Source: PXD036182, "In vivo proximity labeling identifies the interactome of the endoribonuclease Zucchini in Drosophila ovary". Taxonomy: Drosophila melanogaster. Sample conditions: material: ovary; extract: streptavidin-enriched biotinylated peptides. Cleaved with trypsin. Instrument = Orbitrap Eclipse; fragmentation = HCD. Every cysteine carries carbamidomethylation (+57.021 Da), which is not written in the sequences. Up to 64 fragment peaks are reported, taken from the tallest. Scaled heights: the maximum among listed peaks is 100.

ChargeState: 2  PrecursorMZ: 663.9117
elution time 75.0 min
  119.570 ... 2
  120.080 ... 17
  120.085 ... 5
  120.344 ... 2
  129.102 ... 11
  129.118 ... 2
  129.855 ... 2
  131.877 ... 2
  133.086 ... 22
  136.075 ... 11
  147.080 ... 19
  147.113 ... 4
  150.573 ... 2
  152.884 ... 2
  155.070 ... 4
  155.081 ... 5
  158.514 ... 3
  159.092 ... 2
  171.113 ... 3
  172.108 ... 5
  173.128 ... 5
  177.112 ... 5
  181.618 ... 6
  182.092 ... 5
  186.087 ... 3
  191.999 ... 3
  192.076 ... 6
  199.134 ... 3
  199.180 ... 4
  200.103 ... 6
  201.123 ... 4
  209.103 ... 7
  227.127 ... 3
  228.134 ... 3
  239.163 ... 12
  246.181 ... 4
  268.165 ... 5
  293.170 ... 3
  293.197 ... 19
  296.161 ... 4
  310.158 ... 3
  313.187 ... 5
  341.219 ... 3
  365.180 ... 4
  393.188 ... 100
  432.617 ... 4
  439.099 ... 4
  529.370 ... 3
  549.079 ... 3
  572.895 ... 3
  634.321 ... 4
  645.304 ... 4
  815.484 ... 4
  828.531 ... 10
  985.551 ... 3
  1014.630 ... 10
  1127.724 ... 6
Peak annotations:
m/z 147.113: y1
m/z 246.181: y2
m/z 529.370: y5
m/z 828.531: y7
m/z 1014.630: y9
m/z 1127.724: y10
m/z 200.103: b2
m/z 313.187: b3
m/z 129.102: y1-18
m/z 182.092: b2-18
m/z 296.161: b3-17
m/z 172.108: a2
m/z 159.092: imm. W
Sequence: QAISVWLLAVVK
Reliability: near certain
PTMs: none; Monoisotopic mass: 1325.8071 Da; Mass error: +1.3 ppm; Matched intensity: 19%; Backbone bonds with an ion: 6 of 11; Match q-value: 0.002; Residues the ladder does not order: Q1-A2, S4-V5, W6-L7, L8-V10